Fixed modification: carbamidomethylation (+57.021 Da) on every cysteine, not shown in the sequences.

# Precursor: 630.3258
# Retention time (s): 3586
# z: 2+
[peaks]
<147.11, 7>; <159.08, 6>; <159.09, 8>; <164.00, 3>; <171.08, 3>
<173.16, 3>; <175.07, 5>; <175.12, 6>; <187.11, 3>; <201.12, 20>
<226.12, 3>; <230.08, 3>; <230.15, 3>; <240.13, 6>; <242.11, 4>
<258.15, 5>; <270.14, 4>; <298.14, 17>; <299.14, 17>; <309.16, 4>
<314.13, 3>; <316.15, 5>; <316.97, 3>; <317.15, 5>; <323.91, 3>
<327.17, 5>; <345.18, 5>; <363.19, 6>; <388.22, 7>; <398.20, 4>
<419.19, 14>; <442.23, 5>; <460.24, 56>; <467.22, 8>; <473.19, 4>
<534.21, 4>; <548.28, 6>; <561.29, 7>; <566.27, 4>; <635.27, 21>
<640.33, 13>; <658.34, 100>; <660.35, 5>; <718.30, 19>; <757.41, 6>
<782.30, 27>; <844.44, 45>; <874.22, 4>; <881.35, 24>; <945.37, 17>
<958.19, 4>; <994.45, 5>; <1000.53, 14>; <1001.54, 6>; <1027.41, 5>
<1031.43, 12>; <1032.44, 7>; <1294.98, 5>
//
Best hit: ASTGVSVPTPSEK, 99%
Modifications: none
Error: -2.7 ppm
Backbone bonds with an ion: 10 of 12
Protein match: Uncharacterized protein (B9G79_00030, A0A1Z3N3K3)
Taxon: Bdellovibrio bacteriovorus
Order not fixed by the main ion series: A1-S2, S11-E12
Fragment assignments: y1 147.11, b2 159.08, internal VS 187.11, b3-H2O 242.11, y2-H2O 258.15, b4-H2O 299.14, internal PSE 314.13, b4 317.15, y3-H2O 345.18, y3 363.19, b5-H2O 398.20, y4-H2O 442.23, y4 460.24, y5 561.29, y6-H2O 640.33, y6 658.34, y7 757.41, y8 844.44, y10 1000.53
Likely interfering peptide: DSLYM[+15.9949]TDEDR, charge 2, m/z 630.76; its peaks: y1 175.12, b3 316.15, y3 419.19, y4 534.21, y5 635.27, y6 782.30

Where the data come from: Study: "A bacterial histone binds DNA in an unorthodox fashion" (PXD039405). Recorded for this sample: organism: Bdellovibrio bacteriovorus; material: cells; extract: whole cell extract; method: Q Exactive, HCD, 120 min gradient. Enzyme used for proteolysis: trypsin. Fragmentation used: HCD.